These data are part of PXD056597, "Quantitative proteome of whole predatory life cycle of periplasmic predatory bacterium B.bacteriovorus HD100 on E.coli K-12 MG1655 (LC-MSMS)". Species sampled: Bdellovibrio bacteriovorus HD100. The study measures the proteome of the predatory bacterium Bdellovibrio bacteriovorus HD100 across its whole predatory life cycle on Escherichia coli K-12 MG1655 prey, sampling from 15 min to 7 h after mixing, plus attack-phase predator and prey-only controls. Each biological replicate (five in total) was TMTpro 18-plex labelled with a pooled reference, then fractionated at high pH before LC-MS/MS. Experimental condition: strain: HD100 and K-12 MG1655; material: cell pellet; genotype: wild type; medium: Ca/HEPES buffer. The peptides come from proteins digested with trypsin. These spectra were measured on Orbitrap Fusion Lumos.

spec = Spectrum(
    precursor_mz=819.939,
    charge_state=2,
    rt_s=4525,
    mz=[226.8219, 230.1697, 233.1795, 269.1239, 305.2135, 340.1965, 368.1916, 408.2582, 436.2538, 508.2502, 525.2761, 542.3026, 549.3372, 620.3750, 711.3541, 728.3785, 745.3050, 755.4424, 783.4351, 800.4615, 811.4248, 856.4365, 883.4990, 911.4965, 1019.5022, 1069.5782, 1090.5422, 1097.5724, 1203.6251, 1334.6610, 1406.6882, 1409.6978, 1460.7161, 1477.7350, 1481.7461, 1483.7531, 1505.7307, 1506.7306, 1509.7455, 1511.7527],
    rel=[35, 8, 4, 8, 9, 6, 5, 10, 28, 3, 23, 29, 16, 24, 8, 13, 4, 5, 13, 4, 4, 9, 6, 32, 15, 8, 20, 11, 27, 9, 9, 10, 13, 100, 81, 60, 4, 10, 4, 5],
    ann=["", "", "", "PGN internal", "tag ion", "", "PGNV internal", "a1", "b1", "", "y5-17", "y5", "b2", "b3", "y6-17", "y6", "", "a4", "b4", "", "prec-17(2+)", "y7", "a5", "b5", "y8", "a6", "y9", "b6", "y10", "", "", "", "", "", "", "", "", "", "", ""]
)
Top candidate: (+304.21)-MLAYQWPGNVR
Reliability: 0.99
Modified residues: a TMTpro tag on the N-terminus | Molecular formula: C69[13C]7H116N18[15N]2O18S | Monoisotopic mass: 1637.8673 Da | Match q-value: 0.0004 | From protein: Nitrogen assimilation regulatory protein NtrX (ntrX, Q6MIW1) | Position in protein: 352-362 | Observed mass: 1637.863 Da | Stretches of unproven order: P7-R11